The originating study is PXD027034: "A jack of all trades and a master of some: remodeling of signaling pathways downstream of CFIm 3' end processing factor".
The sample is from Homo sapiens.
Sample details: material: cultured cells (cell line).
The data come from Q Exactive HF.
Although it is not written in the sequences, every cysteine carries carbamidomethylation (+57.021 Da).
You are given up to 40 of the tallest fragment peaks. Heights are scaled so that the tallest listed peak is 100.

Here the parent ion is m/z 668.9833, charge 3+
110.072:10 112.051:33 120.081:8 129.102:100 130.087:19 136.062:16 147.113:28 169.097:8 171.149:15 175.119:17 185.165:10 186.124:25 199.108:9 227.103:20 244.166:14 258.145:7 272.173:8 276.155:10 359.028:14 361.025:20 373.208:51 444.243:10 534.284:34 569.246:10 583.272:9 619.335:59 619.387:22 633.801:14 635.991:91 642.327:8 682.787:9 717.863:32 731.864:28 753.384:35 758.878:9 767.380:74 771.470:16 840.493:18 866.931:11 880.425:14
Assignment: unknown
Neutral mass: 2003.928 Da